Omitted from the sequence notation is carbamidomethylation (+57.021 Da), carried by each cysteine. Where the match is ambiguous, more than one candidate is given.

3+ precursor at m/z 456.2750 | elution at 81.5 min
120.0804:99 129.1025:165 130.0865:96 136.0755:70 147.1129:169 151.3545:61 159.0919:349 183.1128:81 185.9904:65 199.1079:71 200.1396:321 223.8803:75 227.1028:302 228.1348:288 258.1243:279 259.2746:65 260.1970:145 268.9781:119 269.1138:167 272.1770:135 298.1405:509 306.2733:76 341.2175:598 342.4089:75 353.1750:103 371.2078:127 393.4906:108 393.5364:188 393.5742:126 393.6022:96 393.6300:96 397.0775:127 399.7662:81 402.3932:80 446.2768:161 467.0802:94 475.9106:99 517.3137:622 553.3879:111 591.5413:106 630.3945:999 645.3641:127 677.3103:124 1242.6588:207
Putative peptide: NLIPEAVLAWIK
Est. probability: 0.99
Modified residues: none; Elemental formula: C66H107N15O16; Matched intensity: 64%; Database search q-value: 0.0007; Observed mass: 1365.803 Da; Order not shown by the fragments: N1-L2, P4-V7
Peak annotations:
y1 147.1129
y2 260.1970
y3 446.2768
y4 517.3137
y5 630.3945
b2 228.1348
b3 341.2175
y1-18 129.1025
y1-17 130.0865
a2 200.1396
internal PE-28 199.1079
internal PE 227.1028
internal AW 258.1243
internal PEA 298.1405
internal LAW 371.2078
imm. W 159.0919

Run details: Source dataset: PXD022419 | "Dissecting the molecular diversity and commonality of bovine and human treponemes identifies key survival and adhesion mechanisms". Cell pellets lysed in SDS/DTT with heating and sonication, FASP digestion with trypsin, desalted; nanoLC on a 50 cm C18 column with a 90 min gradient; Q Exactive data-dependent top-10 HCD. The proteins had been digested by trypsin. Mass spectrometer used: Q Exactive.